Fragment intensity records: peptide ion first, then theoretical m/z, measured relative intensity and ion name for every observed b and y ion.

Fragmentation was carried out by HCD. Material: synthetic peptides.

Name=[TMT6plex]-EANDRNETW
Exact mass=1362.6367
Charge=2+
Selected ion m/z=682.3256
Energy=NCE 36
# m/z, 相対強度, 帰属
205.097, 258, y1
306.145, 190, y2
359.213, 431, b1
408.214, 258, b5^2
430.250, 190, b2
465.236, 138, b6^2
529.757, 465, b7^2
544.293, 276, b3
580.281, 207, b8^2
659.320, 999, b4
705.331, 706, y5
815.421, 52, b5
820.358, 121, y6
934.401, 86, y7
1005.438, 482, y8
$$$$

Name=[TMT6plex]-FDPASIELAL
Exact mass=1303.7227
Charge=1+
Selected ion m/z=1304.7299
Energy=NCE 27
# m/z, 相対強度, 帰属
377.239, 90, b1
492.266, 999, b2
589.318, 20, b3
660.355, 160, b4
747.387, 190, b5
813.472, 100, y8
860.472, 300, b6
928.499, 20, y9
989.514, 450, b7
1102.598, 519, b8
1173.635, 559, b9
$$$$

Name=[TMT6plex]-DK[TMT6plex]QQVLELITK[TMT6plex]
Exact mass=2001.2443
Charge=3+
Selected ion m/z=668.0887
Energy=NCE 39
# m/z, 相対強度, 帰属
345.197, 150, b1
351.731, 50, b2^2
376.276, 300, y1
415.760, 150, b3^2
477.323, 699, y2
479.790, 989, b4^2
529.324, 809, b5^2
585.866, 500, b6^2
586.876, 40, y8^2
590.407, 400, y3
650.387, 999, b7^2
703.492, 260, y4
706.929, 360, b8^2
763.471, 60, b9^2
813.995, 20, b10^2
829.534, 70, y10^2
830.514, 30, b3
832.534, 190, y5
945.618, 140, y6
958.572, 30, b4
1044.687, 30, y7
1057.641, 30, b5
1170.725, 10, b6
1172.745, 10, y8
1299.767, 20, b7
$$$$

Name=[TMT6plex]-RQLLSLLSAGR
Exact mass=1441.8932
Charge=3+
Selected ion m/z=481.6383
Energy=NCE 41
# m/z, 相対強度, 帰属
175.119, 500, y1
193.639, 190, b1^2
232.140, 90, y2
257.669, 380, b2^2
303.178, 220, y3
314.211, 330, b3^2
370.753, 190, b4^2
386.271, 240, b1
390.210, 999, y4
414.269, 569, b5^2
470.811, 490, b6^2
503.294, 839, y5
514.330, 60, b2
527.353, 230, b7^2
570.869, 140, b8^2
606.387, 20, b9^2
616.378, 290, y6
627.414, 110, b3
703.410, 689, y7
740.498, 70, b4
816.494, 190, y8
827.530, 210, b5
929.578, 90, y9
940.614, 130, b6
1053.698, 20, b7
1057.636, 80, y10
$$$$

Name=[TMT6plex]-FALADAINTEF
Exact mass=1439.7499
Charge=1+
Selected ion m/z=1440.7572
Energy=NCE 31
# m/z, 相対強度, 帰属
377.239, 130, b1
448.276, 270, b2
561.360, 310, b3
632.397, 210, b4
747.424, 999, b5
818.461, 669, b6
931.545, 360, b7
1045.588, 230, b8
1146.636, 80, b9
1275.678, 100, b10
$$$$

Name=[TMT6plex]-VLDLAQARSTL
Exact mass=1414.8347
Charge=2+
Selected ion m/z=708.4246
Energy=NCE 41
# m/z, 相対強度, 帰属
132.102, 40, y1
233.150, 80, y2
320.182, 10, y3
329.239, 579, b1
442.323, 180, b2
476.283, 60, y4
547.320, 80, y5
548.837, 100, b8^2
557.350, 999, b3
592.353, 20, b9^2
642.877, 30, b10^2
670.434, 480, b4
675.378, 50, y6
741.471, 360, b5
746.416, 260, y7
859.500, 490, y8
869.529, 140, b6
940.567, 60, b7
974.527, 140, y9
1087.611, 140, y10
$$$$

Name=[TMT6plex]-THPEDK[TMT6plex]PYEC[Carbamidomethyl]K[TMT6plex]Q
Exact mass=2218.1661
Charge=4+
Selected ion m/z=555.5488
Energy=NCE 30
# m/z, 相対強度, 帰属
147.076, 87, y1
234.642, 65, b2^2
331.218, 109, b1
332.686, 22, y3^2
347.690, 87, b4^2
389.557, 304, b6^3
405.203, 109, b5^2
421.908, 65, b7^3
468.277, 934, b2
476.263, 65, b8^3
504.334, 152, y2
519.277, 956, b9^3
527.265, 239, y6^2
552.289, 43, y9^3
572.620, 130, b10^3
583.832, 282, b6^2
584.639, 999, y10^3
664.365, 261, y3
691.706, 239, b11^3
705.894, 174, y7^2
763.408, 261, y8^2
778.411, 43, b9^2
793.408, 174, y4
827.929, 87, y9^2
876.456, 109, y10^2
956.471, 87, y5
1053.524, 174, y6
$$$$

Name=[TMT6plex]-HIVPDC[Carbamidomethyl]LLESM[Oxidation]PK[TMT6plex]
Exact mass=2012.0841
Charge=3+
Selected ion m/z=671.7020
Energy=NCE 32
# m/z, 相対強度, 帰属
237.168, 60, y2^2
290.194, 10, b3^2
310.686, 30, y3^2
354.202, 10, y4^2
367.229, 50, b1
376.276, 100, y1
396.234, 30, b5^2
473.328, 999, y2
476.250, 340, b6^2
480.313, 140, b2
532.792, 210, b7^2
579.382, 679, b3
589.334, 60, b8^2
620.364, 70, y3
653.855, 50, b9^2
697.371, 20, b10^2
707.396, 180, y4
791.461, 100, b5
836.439, 130, y5
949.523, 50, y6
951.492, 130, b6
1064.576, 140, b7
1177.660, 60, b8
1306.703, 30, b9
$$$$

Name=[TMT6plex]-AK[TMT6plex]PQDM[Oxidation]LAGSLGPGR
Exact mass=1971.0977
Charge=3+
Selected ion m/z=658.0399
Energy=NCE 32
# m/z, 相対強度, 帰属
329.736, 285, b2^2
386.215, 71, y4
442.292, 71, b4^2
499.299, 143, y5
499.805, 999, b5^2
573.323, 143, b6^2
629.865, 143, b7^2
643.352, 143, y7
665.384, 71, b8^2
714.389, 214, y8
737.410, 71, b10^2
822.463, 143, b12^2
827.473, 71, y9
974.509, 143, y10
$$$$

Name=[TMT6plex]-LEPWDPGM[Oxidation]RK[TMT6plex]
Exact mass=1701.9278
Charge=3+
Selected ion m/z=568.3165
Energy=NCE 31
# m/z, 相対強度, 帰属
343.254, 31, b1
417.247, 999, y5^2
472.297, 82, b2
870.456, 381, b5
$$$$